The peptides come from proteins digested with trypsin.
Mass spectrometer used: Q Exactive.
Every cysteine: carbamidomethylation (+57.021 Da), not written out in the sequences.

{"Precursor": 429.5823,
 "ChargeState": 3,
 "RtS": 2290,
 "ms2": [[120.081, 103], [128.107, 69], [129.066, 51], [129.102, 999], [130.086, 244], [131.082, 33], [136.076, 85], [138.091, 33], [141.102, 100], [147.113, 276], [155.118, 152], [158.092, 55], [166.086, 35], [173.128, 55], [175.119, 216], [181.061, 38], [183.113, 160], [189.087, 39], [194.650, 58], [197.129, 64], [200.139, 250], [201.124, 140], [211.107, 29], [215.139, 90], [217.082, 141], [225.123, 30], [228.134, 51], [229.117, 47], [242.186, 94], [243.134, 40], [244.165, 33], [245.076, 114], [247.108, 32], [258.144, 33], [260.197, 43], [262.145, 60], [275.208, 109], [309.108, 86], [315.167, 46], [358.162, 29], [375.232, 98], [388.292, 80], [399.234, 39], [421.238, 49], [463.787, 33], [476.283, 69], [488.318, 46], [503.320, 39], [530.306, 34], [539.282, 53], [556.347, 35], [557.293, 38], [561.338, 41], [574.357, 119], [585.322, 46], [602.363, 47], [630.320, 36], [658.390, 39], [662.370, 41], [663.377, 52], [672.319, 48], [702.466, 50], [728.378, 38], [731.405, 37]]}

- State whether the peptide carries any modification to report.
  No, none to report.

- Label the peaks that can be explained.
  m/z 147.113: y1
m/z 275.208: y2
m/z 388.292: y3
m/z 194.650: y3++
m/z 503.320: y4
m/z 574.357: y5
m/z 530.306: y9++
m/z 228.134: b2
m/z 129.102: y1-H2O
m/z 130.086: y1-NH3
m/z 556.347: y5-H2O
m/z 463.787: y8-H2O++
m/z 211.107: b2-NH3
m/z 200.139: a2
m/z 315.167: a3
m/z 358.162: int LDE

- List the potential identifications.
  {"NLDELKADIKK": 0.98}

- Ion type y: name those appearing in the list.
  y1, y2, y3, y4, y5 and y9.

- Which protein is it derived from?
  Trigger factor (tig, Q73M39), residues 272 to 282.